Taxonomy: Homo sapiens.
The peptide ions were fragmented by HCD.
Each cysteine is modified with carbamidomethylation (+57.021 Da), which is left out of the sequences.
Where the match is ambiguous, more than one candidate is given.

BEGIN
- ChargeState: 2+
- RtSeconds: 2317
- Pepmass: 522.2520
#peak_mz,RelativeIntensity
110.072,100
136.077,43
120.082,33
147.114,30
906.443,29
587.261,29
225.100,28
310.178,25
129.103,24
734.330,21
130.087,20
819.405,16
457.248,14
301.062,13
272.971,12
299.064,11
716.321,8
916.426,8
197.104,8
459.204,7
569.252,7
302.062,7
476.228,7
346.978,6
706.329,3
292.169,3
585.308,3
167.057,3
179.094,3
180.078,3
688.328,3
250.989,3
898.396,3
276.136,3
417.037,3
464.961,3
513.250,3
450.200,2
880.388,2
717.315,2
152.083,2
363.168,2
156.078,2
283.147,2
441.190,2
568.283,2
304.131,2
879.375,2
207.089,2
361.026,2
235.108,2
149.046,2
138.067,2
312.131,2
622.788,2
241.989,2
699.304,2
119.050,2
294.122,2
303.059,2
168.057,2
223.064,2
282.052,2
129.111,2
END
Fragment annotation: 147.114 (y1+ +K) | 310.178 (y2+ +Y) | 457.248 (y3+ +F) | 585.308 (y4+ +Q) | 819.405 (y6+ +SF) | 906.443 (y7+ +S) | 225.100 (b2+ +HS) | 312.131 (b3+ +S) | 459.204 (b4+ +F) | 587.261 (b5+ +Q) | 734.330 (b6+ +F) | 129.103 (y1-H2O+) | 130.087 (y1-NH3+) | 292.169 (y2-H2O+) | 568.283 (y4-NH3+) | 207.089 (b2-H2O+) | 294.122 (b3-H2O+) | 441.190 (b4-H2O+) | 569.252 (b5-H2O+) | 716.321 (b6-H2O+) | 197.104 (a2+) | 513.250 (p-H2O++) | 235.108 (SF internal) | 276.136 (FQ internal) | 363.168 (SFQ internal) | 450.200 (SSFQ internal) | 110.072 (immonium H) | 120.082 (immonium F) | 136.077 (immonium Y)
Putative IDs: {"HSSFQFYK": "very strong"}
PTMs: none
Molecular formula: C50H66N12O13
Calculated monoisotopic mass: 1042.4872 Da
Share of listed intensity explained: 79%
Bond coverage: 7 of 7
Protein match: Cathepsin L2 (CTSV, O60911)
Position in protein: 254-261
Protein's organism: Homo sapiens
Order taken from the database: none